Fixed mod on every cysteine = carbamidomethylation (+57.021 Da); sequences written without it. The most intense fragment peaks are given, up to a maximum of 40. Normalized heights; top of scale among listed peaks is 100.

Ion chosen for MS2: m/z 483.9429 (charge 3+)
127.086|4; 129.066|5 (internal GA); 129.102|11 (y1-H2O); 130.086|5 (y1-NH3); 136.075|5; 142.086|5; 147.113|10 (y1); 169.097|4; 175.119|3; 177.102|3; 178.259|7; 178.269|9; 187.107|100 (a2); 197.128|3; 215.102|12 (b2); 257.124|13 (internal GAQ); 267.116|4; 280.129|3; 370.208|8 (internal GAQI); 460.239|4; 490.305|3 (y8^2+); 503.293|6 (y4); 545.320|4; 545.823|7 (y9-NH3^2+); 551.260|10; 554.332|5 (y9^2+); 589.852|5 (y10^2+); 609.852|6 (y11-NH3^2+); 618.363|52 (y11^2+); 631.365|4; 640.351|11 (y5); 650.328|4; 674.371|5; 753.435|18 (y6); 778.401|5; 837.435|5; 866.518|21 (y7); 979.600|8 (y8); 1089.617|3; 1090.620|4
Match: DVGAQILLHNNKK 99%
PTMs: none; Calculated monoisotopic mass: 1448.8100 Da; Matched intensity: 76%; Bond coverage: 9 of 12; Source protein: Cytosolic non-specific dipeptidase (CNDP1, A0A096N137); Position in protein: 290-302

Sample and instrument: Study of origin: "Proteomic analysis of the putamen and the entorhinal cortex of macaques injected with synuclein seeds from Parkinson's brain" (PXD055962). Recorded for this sample: organism: Papio (baboon). Proteolytic enzyme: trypsin. MS instrument: Orbitrap Fusion Lumos | fragmentation: HCD.